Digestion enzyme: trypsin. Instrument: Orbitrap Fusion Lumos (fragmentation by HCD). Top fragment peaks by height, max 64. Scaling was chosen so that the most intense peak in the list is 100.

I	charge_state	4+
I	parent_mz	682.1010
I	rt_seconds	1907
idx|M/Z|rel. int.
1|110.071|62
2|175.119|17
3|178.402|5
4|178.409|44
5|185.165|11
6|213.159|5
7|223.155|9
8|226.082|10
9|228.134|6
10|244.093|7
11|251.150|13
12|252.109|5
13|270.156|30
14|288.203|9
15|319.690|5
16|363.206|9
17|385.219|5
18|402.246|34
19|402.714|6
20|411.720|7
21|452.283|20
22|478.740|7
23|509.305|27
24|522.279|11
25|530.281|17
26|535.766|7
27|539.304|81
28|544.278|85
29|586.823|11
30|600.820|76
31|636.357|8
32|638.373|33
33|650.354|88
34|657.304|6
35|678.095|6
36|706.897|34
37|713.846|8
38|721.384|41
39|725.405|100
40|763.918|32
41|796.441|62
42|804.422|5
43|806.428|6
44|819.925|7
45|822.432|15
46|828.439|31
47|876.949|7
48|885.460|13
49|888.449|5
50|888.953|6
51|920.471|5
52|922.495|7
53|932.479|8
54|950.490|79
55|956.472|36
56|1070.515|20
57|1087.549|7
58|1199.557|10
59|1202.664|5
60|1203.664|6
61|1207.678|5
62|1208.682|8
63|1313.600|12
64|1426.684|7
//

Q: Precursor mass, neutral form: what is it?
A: Taking the proton mass 1.00728 off the m/z and then multiplying by 4 gives 2724.375 Da.

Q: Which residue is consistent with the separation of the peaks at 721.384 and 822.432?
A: Gap: 101.048 | Match: threonine (T) | Residue mass: 101.048

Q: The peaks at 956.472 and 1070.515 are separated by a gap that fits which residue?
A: They sit 114.043 apart, and that matches asparagine (N) (residue mass 114.043).

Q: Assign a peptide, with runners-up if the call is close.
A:
1. (tmtpro)-FGPDTQHLVLNENC(cam)ASVHNLR	99%

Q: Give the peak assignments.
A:
  725.41 y6
  650.35 b9(2+)
  544.28 b7(2+)
  539.30 y4
  950.49 b6
  600.82 b8(2+)
  796.44 y7
  110.07 imm. H
  721.38 b4
  956.47 y8
  706.90 b10(2+)
  402.25 y3
  638.37 y5
  763.92 b11(2+)
  828.44 b12(2+)
  270.16 y4(2+)
  509.31 b2
  452.28 b1
  1070.52 y9
  175.12 y1
  822.43 b5
  885.46 b13(2+)
  251.15 int(HL)
  1313.60 y11
  185.17 int(LV-28)
  522.28 y4-17
  1199.56 y10
  226.08 int(NE-18)
  363.21 y6(2+)
  288.20 y2
  223.16 int(HL-28)
  932.48 b6-18
  713.85 y12(2+)
  922.50 a6
  1087.55 b7
  478.74 y8(2+)
  819.93 y14(2+)
  876.95 b13-17(2+)
  535.77 y9(2+)
  1426.68 y12
  244.09 int(NE)
  657.30 y11(2+)
  888.95 y15(2+) isotope
  228.13 int(LN)
  213.16 int(LV)
  252.11 int(HN)
  804.42 b5-18
  319.69 y5(2+)
  385.22 y3-17
  888.45 y15(2+)

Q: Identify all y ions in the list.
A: y1, y2, y3, y4, y5, y6, y7, y8, y9, y10, y11, y12, y14 and y15.

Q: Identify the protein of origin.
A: Zinc phosphodiesterase ELAC protein 2 (ELAC2, Q9BQ52), residues 361 to 381.